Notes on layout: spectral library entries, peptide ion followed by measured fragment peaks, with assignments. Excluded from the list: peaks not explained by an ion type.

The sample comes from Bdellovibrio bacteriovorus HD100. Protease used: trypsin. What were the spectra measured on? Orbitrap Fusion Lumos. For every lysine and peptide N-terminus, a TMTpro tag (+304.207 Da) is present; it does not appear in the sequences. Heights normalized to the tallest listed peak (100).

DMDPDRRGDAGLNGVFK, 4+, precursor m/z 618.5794
299.6974; I=4 y(2)^2
305.2133; I=6 intact tag
420.2405; I=12 b(1)
451.3192; I=39 y(1)
454.8828; I=5 b(9)^3
455.2168; I=5 b(9)^3 isotope
531.9744; I=19 y(12)^3
592.2849; I=17 b(14)^3
598.3871; I=56 y(2)
602.6675; I=79 y(14)^3
666.3071; I=100 b(3)
684.6917; I=6 y(16)^3
737.3359; I=8 b(11)-NH3^2
754.4750; I=7 y(4)
793.8806; I=6 b(12)-NH3^2
824.4343; I=19 precursor^3
878.3848; I=8 b(5)
879.4047; I=7 b(14)-NH3^2
887.9208; I=8 b(14)^2
937.4604; I=4 b(15)^2
How sure: confident

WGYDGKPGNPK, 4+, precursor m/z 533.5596
269.1241; I=23 internal PGN
274.6897; I=32 y(2)^2
305.2140; I=57 intact tag
400.2358; I=5 y(5)-NH3^2
408.7477; I=12 y(5)^2
451.3196; I=73 y(1)
463.2973; I=6 a(1)
491.2939; I=20 b(1)
548.3148; I=41 b(2)
548.3722; I=100 y(2)
649.3579; I=8 b(6)-H2O^2
658.3677; I=73 b(6)^2
711.3764; I=12 b(3)
816.4880; I=9 y(5)
826.4044; I=10 b(4)
883.4294; I=6 b(5)
How sure: confident

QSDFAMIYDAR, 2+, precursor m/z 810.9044
229.1294; I=9 y(2)-NH3
246.1556; I=100 y(2)
433.2723; I=13 b(1)
635.3345; I=20 b(3)
782.4039; I=13 b(4)
853.4409; I=25 b(5)
984.4748; I=17 b(6)
986.4768; I=36 y(8)
1097.5496; I=11 b(7)
1188.5315; I=14 y(10)
1375.6487; I=14 b(9)
How sure: confident

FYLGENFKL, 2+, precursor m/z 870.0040
305.2133; I=34 intact tag
424.2877; I=28 a(1)
452.2821; I=100 b(1)
564.4031; I=57 y(2)
587.3525; I=25 a(2)
615.3456; I=77 b(2)
711.4709; I=29 y(3)
728.4308; I=62 b(3)
785.4518; I=20 b(4)
804.4570; I=31 b(8)^2
825.5159; I=36 y(4)
914.4990; I=35 b(5)
1011.5797; I=55 y(6)
1028.5392; I=31 b(6)
1124.6556; I=25 y(7)
1175.6124; I=32 b(7)
1287.7338; I=35 y(8)
How sure: confident